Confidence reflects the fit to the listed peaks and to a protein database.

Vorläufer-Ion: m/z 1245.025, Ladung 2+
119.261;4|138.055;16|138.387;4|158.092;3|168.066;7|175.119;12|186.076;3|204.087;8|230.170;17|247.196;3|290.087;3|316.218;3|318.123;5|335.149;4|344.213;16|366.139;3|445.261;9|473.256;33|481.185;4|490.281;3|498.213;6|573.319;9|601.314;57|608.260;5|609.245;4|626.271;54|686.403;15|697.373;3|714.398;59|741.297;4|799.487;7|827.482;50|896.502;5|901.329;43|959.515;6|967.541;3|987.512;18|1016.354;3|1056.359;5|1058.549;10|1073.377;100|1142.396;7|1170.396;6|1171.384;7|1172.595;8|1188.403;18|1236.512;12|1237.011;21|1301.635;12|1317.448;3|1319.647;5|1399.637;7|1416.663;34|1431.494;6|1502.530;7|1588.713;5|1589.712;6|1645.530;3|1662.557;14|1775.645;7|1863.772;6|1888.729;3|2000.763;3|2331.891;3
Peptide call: [+229.1629]-NEQLIC[+57.0215]ANEN[+0.9840]GDC[+57.0215]DQYC[+57.0215]R
Probability: 0.99
Mods: a TMT 6/10/11-plex tag on the N-terminus, carbamidomethylation on C6, deamidation on N10, carbamidomethylation on C13 and carbamidomethylation on C17
Elemental formula: C95[13C]4H154N29[15N]O39S3
Share of listed intensity explained: 90%
Bond coverage: 17 of 17
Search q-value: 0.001
Measured neutral mass: 2488.035 Da
What each peak is: 158.092 (y1-NH3) | 175.119 (y1) | 230.170 (whole tag) | 316.218 (a1) | 318.123 (y2-NH3) | 335.149 (y2) | 344.213 (b1) | 445.261 (a2) | 473.256 (b2) | 481.185 (y3-NH3) | 498.213 (y3) | 573.319 (a3) | 601.314 (b3) | 608.260 (y4-H2O) | 609.245 (y4-NH3) | 626.271 (y4) | 686.403 (a4) | 697.373 (b4-NH3) | 714.398 (b4) | 741.297 (y5) | 799.487 (a5) | 827.482 (b5) | 901.329 (y6) | 959.515 (a6) | 987.512 (b6) | 1016.354 (y7) | 1056.359 (y8-NH3) | 1058.549 (b7) | 1073.377 (y8) | 1170.396 (y9-H2O) | 1171.384 (y9-NH3) | 1172.595 (b8) | 1188.403 (y9) | 1236.512 (prec-NH3²⁺) | 1237.011 (prec-NH3²⁺ isotope) | 1301.635 (b9) | 1317.448 (y10) | 1399.637 (b10-NH3) | 1416.663 (b10) | 1431.494 (y11) | 1502.530 (y12) | 1588.713 (b12) | 1589.712 (b12 isotope) | 1645.530 (y13-NH3) | 1662.557 (y13) | 1775.645 (y14) | 1863.772 (b14) | 1888.729 (y15)

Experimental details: The material is from Mus musculus. Digestion of the proteins employed trypsin. Instrument: Q Exactive HF, HCD.